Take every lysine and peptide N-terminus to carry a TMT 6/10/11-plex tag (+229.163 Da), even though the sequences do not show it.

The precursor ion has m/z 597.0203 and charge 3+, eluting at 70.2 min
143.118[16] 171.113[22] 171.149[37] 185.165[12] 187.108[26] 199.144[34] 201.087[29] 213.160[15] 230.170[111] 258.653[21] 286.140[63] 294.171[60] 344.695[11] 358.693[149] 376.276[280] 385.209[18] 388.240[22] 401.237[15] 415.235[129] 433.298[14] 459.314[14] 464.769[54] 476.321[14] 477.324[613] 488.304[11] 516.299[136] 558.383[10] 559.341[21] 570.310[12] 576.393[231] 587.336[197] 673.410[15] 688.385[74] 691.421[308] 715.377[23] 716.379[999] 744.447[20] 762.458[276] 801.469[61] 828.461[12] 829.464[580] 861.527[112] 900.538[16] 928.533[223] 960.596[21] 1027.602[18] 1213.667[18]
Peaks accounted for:
  376.276 y1 +K
  477.324 y2 +T
  576.393 y3 +V
  691.421 y4 +D
  762.458 y5 +A
  861.527 y6 +V
  960.596 y7 +V
  388.240 b2 +GT
  516.299 b3 +Q
  587.336 b4 +A
  716.379 b5 +E
  829.464 b6 +I
  928.533 b7 +V
  1027.602 b8 +V
  1213.667 b10 +AD
  459.314 y2-H2O
  558.383 y3-H2O
  673.410 y4-H2O
  744.447 y5-H2O
  570.310 b4-NH3
  488.304 a3
  559.341 a4
  688.385 a5
  801.469 a6
  900.538 a7
  143.118 int. VA-CO
  171.113 int. VA
  171.149 int. VV-CO
  185.165 int. IV-CO
  199.144 int. VV
  201.087 int. AE
  213.160 int. IV
  286.140 int. VAD
  385.209 int. VVAD
  230.170 whole tag
ID: GTQAEIVVADVTK 99%
Modifications: only the fixed ones
Monoisotopic mass: 1788.0399 Da
Matched intensity: 90%
Backbone bonds with an ion: 11 of 12
Measured neutral mass: 1788.039 Da
Order taken from the database: G1-T2

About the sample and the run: The sample comes from Drosophila melanogaster. Sample conditions: run type: fraction series; strain: w1118; material: thorax (skeletal muscle), male; mixed conditions: age 1 week and 8 weeks; fraction: 11. The protein sample was treated with trypsin for digestion. Spectra from Orbitrap Fusion, fragmentation method HCD.